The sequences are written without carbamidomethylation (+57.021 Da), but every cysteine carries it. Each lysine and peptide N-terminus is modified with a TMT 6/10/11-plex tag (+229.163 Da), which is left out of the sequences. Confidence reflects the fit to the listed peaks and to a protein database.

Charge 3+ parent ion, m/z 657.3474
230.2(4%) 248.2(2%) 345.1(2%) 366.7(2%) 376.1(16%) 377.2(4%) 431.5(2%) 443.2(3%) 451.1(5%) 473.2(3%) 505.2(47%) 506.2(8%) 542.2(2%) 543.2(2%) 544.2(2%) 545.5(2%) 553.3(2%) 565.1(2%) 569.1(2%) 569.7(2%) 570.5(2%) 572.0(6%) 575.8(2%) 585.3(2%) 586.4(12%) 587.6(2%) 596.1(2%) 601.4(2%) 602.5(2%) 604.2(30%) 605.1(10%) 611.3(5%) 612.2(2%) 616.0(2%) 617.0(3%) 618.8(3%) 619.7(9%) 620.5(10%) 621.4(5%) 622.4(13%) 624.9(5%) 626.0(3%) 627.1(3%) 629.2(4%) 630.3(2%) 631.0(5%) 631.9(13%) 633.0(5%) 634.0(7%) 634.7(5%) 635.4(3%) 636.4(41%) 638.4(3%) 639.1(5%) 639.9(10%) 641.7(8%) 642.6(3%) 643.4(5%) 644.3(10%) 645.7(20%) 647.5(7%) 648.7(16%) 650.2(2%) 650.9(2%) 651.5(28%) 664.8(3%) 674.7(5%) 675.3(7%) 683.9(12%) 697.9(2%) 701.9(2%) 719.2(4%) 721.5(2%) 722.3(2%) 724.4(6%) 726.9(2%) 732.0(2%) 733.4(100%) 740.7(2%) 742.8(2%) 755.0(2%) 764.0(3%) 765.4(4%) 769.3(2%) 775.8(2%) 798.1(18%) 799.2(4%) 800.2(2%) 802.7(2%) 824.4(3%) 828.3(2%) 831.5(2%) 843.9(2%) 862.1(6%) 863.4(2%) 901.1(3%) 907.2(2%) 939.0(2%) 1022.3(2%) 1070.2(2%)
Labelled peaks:
| m/z | ion |
|---|---|
| 733.4 | b10++ or b4 |
| 505.2 | y2 |
| 604.2 | y3 |
| 651.5 | precursor-H2O+++ |
| 798.1 | b11++ |
| 376.1 | y1 |
| 683.9 | b9++ |
| 605.1 | y3 isotope |
| 619.7 | b8++ or y8++ |
| 377.2 | y1 isotope |
Call: YLQVECDTQVEK (near certain, 99%)
Elemental formula: C80[13C]8H142N18[15N]2O28S
Calculated monoisotopic mass: 1969.0232 Da
Error: -1.4 ppm
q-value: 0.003
Protein match: Conserved oligomeric Golgi complex subunit 4 (Cog4, Q8R1U1)
Organism: Mus musculus
Neutral mass: 1969.020 Da

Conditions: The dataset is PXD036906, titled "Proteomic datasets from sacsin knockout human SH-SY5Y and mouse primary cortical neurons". The biological source of the sample is Mus musculus. Proteolytic enzyme: trypsin. Fragmentation mode: CID. Fragment masses are of low resolution, good to about 0.5 m/z.